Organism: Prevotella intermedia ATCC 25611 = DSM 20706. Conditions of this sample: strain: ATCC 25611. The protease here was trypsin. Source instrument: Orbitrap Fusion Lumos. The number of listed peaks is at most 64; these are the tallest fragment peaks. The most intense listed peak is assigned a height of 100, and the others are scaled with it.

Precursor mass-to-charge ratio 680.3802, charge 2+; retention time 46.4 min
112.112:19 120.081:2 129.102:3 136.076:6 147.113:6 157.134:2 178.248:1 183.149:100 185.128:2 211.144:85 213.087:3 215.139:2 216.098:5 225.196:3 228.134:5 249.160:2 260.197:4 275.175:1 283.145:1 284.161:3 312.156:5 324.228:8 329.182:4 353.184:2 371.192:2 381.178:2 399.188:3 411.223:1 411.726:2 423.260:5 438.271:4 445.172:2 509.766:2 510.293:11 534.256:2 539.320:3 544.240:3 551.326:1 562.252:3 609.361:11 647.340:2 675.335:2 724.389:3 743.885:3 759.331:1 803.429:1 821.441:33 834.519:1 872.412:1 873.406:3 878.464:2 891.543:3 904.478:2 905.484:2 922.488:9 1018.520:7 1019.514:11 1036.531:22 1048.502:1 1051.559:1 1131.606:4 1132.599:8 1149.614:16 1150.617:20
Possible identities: {"(+26)-ALINTPDVSYLK": 0.80}
Fragment ions: 129.102 = y1-H2O+; 136.076 = immonium Y; 147.113 = y1+; 183.149 = a2+; 211.144 = b2+; 213.087 = internal PD; 216.098 = internal NT; 228.134 = internal IN; 260.197 = y2+; 312.156 = internal PDV; 324.228 = b3+; 329.182 = internal INT; 399.188 = internal PDVS; 411.223 = y7++; 423.260 = y3+; 438.271 = b4+; 509.766 = y9-H2O++; 510.293 = y4+; 539.320 = b5+; 562.252 = internal PDVSY; 609.361 = y5+; 675.335 = internal PDVSYL; 724.389 = y6+; 803.429 = y7-H2O+; 821.441 = y7+; 904.478 = y8-H2O+; 905.484 = y8-H2O+ 13C; 922.488 = y8+; 1018.520 = y9-H2O+; 1019.514 = y9-NH3+; 1036.531 = y9+; 1131.606 = y10-H2O+; 1132.599 = y10-NH3+; 1149.614 = y10+; 1150.617 = y10+ 13C